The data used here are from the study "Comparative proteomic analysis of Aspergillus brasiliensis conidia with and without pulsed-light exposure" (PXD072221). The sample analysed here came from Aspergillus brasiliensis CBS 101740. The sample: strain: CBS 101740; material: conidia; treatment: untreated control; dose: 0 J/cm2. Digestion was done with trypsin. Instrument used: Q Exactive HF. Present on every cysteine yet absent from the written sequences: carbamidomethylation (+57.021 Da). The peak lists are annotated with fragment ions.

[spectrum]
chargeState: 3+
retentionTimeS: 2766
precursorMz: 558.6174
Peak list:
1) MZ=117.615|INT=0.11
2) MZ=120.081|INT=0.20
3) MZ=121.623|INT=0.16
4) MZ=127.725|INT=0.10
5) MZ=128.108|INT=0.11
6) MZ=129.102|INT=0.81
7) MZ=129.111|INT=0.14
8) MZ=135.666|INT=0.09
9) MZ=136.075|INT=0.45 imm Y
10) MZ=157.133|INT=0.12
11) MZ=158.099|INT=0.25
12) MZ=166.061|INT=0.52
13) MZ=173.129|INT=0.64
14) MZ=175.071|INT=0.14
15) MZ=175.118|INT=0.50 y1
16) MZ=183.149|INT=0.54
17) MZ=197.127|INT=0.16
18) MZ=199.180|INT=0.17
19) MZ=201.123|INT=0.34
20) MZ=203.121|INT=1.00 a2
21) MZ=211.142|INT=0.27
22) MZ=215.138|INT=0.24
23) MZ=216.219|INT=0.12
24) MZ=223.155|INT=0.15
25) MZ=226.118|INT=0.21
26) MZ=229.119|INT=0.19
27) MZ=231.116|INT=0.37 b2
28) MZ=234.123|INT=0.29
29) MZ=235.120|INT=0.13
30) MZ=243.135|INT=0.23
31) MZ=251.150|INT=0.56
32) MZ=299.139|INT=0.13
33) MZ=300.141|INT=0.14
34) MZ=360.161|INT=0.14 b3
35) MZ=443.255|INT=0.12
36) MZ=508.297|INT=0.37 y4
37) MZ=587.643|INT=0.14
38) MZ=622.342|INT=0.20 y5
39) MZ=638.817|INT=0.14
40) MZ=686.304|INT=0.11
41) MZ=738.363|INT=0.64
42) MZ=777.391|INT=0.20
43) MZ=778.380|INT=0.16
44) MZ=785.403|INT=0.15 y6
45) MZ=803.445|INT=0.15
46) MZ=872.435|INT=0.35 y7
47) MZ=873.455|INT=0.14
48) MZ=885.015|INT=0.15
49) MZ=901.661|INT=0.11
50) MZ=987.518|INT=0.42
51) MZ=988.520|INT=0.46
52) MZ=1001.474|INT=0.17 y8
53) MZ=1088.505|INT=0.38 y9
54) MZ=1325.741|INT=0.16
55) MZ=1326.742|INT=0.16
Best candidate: MVELLSESYNPHVR [almost certain, 99%]
Modifications: none
Molecular formula: C73H116N20O23S
Theoretical neutral mass: 1672.8243 Da
Precursor error: +3.6 ppm
Explained intensity: 28%
Bond coverage: 9 of 13
Protein: 26S proteasome regulatory subunit RPN2 (ASPBRDRAFT_605661, A0A1L9UHK3)
Position in protein: 729-742
Organism: Aspergillus brasiliensis
Neutral mass: 1672.830 Da